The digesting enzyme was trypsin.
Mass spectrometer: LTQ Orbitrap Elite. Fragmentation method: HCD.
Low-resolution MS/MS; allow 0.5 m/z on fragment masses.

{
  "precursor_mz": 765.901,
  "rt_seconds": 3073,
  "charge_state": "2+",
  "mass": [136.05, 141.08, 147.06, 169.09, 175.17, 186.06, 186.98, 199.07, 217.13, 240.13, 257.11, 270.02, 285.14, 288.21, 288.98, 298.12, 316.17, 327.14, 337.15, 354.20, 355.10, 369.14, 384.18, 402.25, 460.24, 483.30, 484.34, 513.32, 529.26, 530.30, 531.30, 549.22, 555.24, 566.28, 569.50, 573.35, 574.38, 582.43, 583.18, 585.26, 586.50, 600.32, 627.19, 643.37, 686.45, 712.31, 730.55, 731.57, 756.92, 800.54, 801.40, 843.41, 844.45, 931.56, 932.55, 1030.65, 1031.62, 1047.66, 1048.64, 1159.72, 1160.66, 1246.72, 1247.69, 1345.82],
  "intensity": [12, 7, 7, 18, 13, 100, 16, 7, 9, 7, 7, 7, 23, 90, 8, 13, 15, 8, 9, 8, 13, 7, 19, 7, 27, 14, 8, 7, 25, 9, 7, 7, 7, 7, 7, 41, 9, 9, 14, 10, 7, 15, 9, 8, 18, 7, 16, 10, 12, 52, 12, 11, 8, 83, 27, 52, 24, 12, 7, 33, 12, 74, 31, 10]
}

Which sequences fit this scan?
ANVSEVMNIIGDIR
Chance of being right: 99%
Competing matches: nothing close

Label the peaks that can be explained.
175.17 -> y1+ | 288.21 -> y2+ | 460.24 -> y4+ | 573.35 -> y5+ | 686.45 -> y6+ | 800.54 -> y7+ | 931.56 -> y8+ | 1030.65 -> y9+ | 1159.72 -> y10+ | 1246.72 -> y11+ | 1345.82 -> y12+ | 730.55 -> y13++ | 186.06 -> b2+ | 285.14 -> b3+ | 600.32 -> b6+ | 555.24 -> y5-H2O+ | 169.09 -> b2-NH3+ | 354.20 -> b4-H2O+ | 355.10 -> b4-NH3+ | 483.30 -> b5-H2O+ | 582.43 -> b6-H2O+ | 583.18 -> b6-NH3+ | 257.11 -> a3+ | 756.92 -> parent-H2O++ | 574.38 -> y5+ iso1 | 801.40 -> y7+ iso1 | 932.55 -> y8+ iso1 | 1031.62 -> y9+ iso1 | 1160.66 -> y10+ iso1 | 1247.69 -> y11+ iso1

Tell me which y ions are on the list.
y1, y2, y4, y5, y6, y7, y8, y9, y10, y11, y12 and y13.

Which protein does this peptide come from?
Ribose-phosphate pyrophosphokinase (prs, B8I058, Ruminiclostridium cellulolyticum), residues 203 to 216.

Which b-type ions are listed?
b2, b3 and b6.